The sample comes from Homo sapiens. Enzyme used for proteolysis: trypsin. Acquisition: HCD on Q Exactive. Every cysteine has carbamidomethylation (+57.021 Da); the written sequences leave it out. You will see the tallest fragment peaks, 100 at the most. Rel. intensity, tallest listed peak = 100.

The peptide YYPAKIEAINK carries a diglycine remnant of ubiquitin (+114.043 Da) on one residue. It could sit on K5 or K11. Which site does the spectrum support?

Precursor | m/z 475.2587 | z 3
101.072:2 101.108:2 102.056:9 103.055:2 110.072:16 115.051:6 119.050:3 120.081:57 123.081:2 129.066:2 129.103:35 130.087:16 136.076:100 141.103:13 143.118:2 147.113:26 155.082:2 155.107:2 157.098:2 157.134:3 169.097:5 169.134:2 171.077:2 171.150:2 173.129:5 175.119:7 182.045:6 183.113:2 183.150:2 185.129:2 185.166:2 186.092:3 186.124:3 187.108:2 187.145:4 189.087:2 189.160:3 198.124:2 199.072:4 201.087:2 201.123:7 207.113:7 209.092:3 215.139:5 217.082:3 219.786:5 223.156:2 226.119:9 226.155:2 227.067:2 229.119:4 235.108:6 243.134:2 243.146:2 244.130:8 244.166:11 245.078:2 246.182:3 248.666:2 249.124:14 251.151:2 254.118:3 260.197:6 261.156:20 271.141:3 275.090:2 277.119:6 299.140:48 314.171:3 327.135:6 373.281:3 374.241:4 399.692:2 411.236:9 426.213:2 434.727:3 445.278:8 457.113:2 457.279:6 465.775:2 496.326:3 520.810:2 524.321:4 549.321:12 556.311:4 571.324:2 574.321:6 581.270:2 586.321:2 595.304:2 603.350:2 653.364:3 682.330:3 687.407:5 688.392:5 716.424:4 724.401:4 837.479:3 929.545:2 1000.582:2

Evidence: y1 at 147.113, y4 at 445.278 and y5 at 574.321. Fits K5. Does not fit K11. K5 is the site: YYPAK(gg)IEAINK.

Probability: 99%
Interpreted peaks: 101.108 [imm K], 102.056 [imm E], 129.103 [y1-18], 130.087 [y1-17], 136.076 [imm Y], 147.113 [y1], 243.146 [y2-18], 244.130 [y2-17], 261.156 [y2], 299.140 [a2], 314.171 [int. IEA], 327.135 [b2], 374.241 [y3], 411.236 [int. PAK(gg)], 445.278 [y4], 524.321 [int. PAK(gg)I], 549.321 [y9^2+], 556.311 [y5-18], 574.321 [y5], 653.364 [int. PAK(gg)IE], 687.407 [y6], 724.401 [int. PAK(gg)IEA], 929.545 [y7], 1000.582 [y8]